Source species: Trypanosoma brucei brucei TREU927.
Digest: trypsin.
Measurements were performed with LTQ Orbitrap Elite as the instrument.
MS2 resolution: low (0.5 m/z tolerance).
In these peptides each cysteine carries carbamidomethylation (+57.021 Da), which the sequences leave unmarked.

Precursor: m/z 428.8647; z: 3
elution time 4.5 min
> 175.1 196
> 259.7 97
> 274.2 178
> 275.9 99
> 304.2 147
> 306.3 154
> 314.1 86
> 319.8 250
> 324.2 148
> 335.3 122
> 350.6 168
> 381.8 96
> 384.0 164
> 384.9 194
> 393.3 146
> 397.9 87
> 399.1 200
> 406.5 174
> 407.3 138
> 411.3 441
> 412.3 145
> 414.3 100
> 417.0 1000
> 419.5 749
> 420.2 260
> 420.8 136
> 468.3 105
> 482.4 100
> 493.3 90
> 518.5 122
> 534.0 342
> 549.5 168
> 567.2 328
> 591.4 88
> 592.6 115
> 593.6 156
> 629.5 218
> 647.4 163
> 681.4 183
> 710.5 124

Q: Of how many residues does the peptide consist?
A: Residue count: 11.

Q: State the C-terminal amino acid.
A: Arginine (R)

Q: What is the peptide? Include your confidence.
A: HADNEAETIER, probability 99%

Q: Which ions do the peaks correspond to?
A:
* 175.1 = y1
* 259.7 = y4++
* 304.2 = y2
* 319.8 = b6++
* 324.2 = b3 or y5++
* 420.2 = b4-H2O
* 482.4 = b9-H2O++
* 567.2 = b5
* 647.4 = y5